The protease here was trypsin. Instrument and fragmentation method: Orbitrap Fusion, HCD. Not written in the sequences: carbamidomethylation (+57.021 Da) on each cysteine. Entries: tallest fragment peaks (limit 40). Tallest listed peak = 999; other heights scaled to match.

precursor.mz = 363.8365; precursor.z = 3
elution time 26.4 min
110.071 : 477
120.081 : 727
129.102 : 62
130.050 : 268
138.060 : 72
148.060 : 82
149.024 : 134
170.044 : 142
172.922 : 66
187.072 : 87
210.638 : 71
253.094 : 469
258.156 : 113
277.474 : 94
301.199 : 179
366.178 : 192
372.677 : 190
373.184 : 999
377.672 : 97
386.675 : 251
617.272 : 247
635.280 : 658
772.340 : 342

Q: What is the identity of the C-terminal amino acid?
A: Glutamate (E).

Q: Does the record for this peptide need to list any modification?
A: No modifications to list.

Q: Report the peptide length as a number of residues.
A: 9 residues in total.

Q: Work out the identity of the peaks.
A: 148.06 [y1+ +E]; 258.16 [b2+ +RT]; 373.18 [b3+ +D]; 635.28 [b5+ +FD]; 772.34 [b6+ +H]; 386.68 [b6++]; 130.05 [y1-H2O+]; 187.07 [y2-H2O+]; 617.27 [b5-H2O+]; 377.67 [b6-H2O++]; 253.09 [internal-DH]; 366.18 [internal-DHI]; 110.07 [Imm-H]; 120.08 [Imm-F]

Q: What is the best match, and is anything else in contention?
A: RTDFDHIGE, almost certain, 99%

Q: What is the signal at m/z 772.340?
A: mz=772.340; ion=b6+; description=the first 6 residues (RTDFDH), charge 1+

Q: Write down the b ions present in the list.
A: b2, b3, b5 and b6.

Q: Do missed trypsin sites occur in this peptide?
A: 1 altogether: after R1.

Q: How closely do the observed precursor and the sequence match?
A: The calculated m/z equals 363.8368; accordingly, the error equals -0.9 ppm.